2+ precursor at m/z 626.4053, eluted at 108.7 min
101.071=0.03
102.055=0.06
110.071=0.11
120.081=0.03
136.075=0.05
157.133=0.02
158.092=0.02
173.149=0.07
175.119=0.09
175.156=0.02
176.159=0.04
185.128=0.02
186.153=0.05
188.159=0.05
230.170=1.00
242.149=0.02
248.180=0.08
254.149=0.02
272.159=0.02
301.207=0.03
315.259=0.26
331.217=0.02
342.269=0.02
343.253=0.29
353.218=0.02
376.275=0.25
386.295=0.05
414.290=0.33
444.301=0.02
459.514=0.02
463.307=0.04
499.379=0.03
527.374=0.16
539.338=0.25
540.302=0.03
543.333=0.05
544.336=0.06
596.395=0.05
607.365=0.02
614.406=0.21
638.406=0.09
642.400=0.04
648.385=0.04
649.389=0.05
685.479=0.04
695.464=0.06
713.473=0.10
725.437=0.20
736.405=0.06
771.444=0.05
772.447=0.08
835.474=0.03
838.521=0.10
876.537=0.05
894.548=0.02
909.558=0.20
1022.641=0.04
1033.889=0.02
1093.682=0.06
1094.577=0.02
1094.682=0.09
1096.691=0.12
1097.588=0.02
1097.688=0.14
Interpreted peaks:
- imm(Y), 136.075
- int AL-CO, 157.133
- int AL, 185.128
- cleaved tag, 230.170
- int ALS-H2O, 254.149
- int ALS, 272.159
- a1, 315.259
- b1, 343.253
- y1, 376.275
- a2, 386.295
- b2, 414.290
- a3, 499.379
- b3, 527.374
- y2, 539.338
- b4-H2O, 596.395
- b4, 614.406
- y3, 638.406
- a5, 685.479
- b5-H2O, 695.464
- b5, 713.473
- y4, 725.437
- y5, 838.521
- b6, 876.537
- y6, 909.558
Best match: [TMT6plex]-IALSVYK[TMT6plex]
Chance of being right: 0.99
Mods: a TMT 6/10/11-plex tag on the N-terminus and a TMT 6/10/11-plex tag on K7; Calculated mass: 1250.8004 Da; Error: -3.5 ppm; Protein match: Collagen alpha-1(V) chain (Col5a1, O88207); Location: 168-174; Order not fixed by the main ion series: none
Probably mixed in: [TMT6plex]-ALEVELQNVGQSK[TMT6plex], 3+, precursor 625.03. Ions: y2 463.307, b3 543.333, b4 642.400, y4 648.385, b5 771.444

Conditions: Taxon: Mus musculus. The sample: material: primary lung fibroblasts; tmt channels: control, hypoosmotic, hyperosmotic, low temperature, high temperature (duplicates) mixed in one run. Protein cleavage by trypsin. Acquisition details: instrument Q Exactive, fragmentation HCD.